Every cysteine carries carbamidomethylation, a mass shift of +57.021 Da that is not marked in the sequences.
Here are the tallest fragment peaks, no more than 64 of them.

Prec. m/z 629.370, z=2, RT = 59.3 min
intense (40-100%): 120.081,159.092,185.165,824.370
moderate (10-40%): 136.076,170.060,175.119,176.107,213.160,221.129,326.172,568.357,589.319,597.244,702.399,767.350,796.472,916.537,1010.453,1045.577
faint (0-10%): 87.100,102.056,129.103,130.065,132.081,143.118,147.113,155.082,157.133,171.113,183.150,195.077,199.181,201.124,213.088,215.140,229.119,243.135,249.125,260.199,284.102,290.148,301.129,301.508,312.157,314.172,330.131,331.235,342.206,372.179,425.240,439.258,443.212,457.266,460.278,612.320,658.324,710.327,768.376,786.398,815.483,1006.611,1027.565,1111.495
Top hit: IVETLIEEALK
Assignment confidence: confident
Modified residues: none | Theoretical neutral mass: 1256.7228 Da | Explained intensity: 39% | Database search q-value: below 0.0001 | Residues whose order the peaks leave open: I1-V2
Fragment annotation:
- 147.11: y1
- 260.20: y2
- 331.24: y3
- 460.28: y4
- 589.32: y5
- 702.40: y6
- 815.48: y7
- 916.54: y8
- 1045.58: y9
- 213.16: b2
- 342.21: b3
- 129.10: y1-H2O
- 1027.57: y9-H2O
- 425.24: b4-H2O
- 185.17: a2
- 314.17: int(EAL)
- 330.13: int(EEA)
- 372.18: int(IEE)
- 443.21: int(IEEA)
- 457.27: int(ETLI)
- 102.06: imm. E
Looks chimeric with: FTWGGIFCDR, 2+, precursor 629.79. Ions: y1 175.12, b2 249.13, y2 290.15, y4 597.24, y5 710.33, y6 767.35, y7 824.37, y8 1010.45, y9 1111.50

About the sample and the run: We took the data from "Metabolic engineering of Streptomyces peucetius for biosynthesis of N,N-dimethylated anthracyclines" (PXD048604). The sample was sourced from Streptomyces peucetius subsp. caesius. enzyme=trypsin. Measured on Q Exactive HF (HCD).